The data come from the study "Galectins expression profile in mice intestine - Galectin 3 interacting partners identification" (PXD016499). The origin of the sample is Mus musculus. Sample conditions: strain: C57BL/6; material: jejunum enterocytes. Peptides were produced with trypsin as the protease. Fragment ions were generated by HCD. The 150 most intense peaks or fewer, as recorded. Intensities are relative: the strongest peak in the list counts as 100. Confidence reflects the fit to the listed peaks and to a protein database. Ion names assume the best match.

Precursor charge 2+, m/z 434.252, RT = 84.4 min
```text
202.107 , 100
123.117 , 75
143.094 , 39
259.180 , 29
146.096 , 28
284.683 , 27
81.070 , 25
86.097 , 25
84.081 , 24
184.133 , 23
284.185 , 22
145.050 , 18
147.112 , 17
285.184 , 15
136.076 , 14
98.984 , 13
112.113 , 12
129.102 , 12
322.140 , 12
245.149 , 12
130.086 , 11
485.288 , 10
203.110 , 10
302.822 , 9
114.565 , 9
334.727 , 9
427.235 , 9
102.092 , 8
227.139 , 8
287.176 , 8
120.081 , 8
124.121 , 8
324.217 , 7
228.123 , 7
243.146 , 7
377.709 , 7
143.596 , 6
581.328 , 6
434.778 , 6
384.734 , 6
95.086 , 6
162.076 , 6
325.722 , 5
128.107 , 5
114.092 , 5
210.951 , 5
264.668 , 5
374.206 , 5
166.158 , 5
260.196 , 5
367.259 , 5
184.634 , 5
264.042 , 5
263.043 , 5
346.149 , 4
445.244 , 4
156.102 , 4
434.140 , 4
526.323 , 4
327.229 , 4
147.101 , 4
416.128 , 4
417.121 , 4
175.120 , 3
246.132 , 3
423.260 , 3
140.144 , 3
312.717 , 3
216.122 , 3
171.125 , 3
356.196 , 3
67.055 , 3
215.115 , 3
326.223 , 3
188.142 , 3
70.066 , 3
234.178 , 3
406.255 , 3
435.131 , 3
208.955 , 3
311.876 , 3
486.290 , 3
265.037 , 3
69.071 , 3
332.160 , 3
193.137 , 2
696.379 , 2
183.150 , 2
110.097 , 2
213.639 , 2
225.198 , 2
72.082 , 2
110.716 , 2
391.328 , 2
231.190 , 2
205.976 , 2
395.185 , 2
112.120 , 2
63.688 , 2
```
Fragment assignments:
mz,ion
84.081,Imm-K-NH3
86.097,Imm-L/I
112.113,a(1)+
120.081,Imm-F
129.102,y(1)-H2O+
130.086,y(1)-NH3+
136.076,Imm-Y
147.112,y(1)+
259.180,a(2)+
260.196,y(2)+
287.176,b(2)+
356.196,b(3)-H2O+
374.206,b(3)+
423.260,y(3)+
427.235,b(4)-H2O+
445.244,b(4)+
581.328,y(5)+
Best hit: [+26.0157]-IFSAYIK
Confidence: about even, 55%
Observed mass: 866.489 Da